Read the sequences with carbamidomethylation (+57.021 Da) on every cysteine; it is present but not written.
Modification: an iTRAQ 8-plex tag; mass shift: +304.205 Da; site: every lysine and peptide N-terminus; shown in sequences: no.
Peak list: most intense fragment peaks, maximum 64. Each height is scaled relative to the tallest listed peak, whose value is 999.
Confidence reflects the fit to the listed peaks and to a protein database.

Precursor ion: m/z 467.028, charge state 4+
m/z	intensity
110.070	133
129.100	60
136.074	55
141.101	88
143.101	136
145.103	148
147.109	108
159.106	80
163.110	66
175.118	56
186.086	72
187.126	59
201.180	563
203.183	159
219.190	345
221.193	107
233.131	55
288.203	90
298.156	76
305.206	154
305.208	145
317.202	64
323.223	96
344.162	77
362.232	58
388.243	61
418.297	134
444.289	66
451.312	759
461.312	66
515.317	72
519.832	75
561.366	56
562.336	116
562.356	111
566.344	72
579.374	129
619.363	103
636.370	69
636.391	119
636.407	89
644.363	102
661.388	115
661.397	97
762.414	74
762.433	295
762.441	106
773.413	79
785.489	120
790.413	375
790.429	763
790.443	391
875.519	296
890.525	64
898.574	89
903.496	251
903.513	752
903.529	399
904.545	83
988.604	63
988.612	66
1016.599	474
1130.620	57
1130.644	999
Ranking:
1) RAEELINVGQK 99%
PTMs: only the fixed ones
Molecular formula: C67[13C]14H141N23[15N]2O24
Calculated mass: 1864.0992 Da
Matched intensity: 42%
Bonds covered: 9 of 10
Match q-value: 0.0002
Measured neutral mass: 1864.083 Da
Stretches of unproven order: A2-E3
Peak assignments:
y1 451.312
b1 461.312
b2-17 515.317
y2-18 561.366
y2-17 562.356
y2 579.374
y3-17 619.363
y3 636.391
b3-17 644.363
b3 661.397
a4 762.441
b4-17 773.413
b4 790.443
a5 875.519
b5 903.513
a6 988.604
b6 1016.599
b7 1130.644

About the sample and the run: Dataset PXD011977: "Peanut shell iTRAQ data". Species sampled: Arachis hypogaea. Sample conditions: run type: fraction series; material: shell; extract: high-pH reversed-phase peptide fraction; itraq channels: mixed treatment conditions. Cleavage enzyme: trypsin. These spectra were measured on TripleTOF 5600.